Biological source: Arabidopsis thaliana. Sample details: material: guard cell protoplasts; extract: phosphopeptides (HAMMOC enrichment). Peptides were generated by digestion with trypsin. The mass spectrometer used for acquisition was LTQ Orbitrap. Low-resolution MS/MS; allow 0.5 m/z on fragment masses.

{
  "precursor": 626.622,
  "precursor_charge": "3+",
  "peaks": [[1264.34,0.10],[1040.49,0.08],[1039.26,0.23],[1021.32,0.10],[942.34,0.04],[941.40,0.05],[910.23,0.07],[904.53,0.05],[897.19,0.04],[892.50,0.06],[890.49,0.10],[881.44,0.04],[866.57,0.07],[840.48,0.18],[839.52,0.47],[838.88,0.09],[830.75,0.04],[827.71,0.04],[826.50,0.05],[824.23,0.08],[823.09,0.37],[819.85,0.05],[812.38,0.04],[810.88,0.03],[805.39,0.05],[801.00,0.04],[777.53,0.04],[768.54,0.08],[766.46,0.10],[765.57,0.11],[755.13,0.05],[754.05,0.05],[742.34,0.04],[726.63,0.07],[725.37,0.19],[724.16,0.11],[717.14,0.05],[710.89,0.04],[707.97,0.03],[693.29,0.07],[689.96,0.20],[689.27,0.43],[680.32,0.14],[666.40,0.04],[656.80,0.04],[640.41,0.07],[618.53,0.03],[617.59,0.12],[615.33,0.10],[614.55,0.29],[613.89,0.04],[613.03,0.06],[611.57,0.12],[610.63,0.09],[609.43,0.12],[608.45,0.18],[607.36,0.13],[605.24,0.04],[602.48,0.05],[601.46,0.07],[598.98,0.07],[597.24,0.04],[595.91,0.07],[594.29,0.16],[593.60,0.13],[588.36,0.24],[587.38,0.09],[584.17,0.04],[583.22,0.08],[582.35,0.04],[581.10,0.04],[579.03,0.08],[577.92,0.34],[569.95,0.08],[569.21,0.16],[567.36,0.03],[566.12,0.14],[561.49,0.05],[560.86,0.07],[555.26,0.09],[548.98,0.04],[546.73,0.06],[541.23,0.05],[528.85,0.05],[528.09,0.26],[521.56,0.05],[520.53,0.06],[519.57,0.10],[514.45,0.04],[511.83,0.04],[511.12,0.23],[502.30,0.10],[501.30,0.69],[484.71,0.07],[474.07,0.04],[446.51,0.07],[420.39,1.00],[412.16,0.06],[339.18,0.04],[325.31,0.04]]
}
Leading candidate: SDS[+79.9663]PVSAVSEPQLPEQK, favoured or S[+79.9663]DSPVSAVSEPQLPEQK, outside chance
The peaks do not settle the modification site.
Fragment assignments for the leading candidate: [(501.30, "y4+"), (742.34, "y6+"), (839.52, "y7+"), (420.39, "y7++"), (484.71, "y8++"), (528.09, "y9++"), (577.92, "y10++"), (656.80, "y12++"), (838.88, "y15++"), (566.12, "b5+"), (724.16, "b7+"), (823.09, "b8+"), (910.23, "b9+"), (1039.26, "b10+"), (1264.34, "b12+"), (689.27, "b13++"), (555.26, "b6-H3PO4+"), (812.38, "b9-H3PO4+"), (941.40, "b10-H3PO4+"), (1021.32, "b10-H2O+"), (511.12, "b10-H2O++"), (680.32, "b13-H2O++"), (725.37, "y6-NH3+ or b8-H3PO4+"), (594.29, "parent-H3PO4+++"), (502.30, "y4+ isotope"), (824.23, "b8+ isotope"), (840.48, "y7+ isotope"), (942.34, "b10-H3PO4+ isotope")]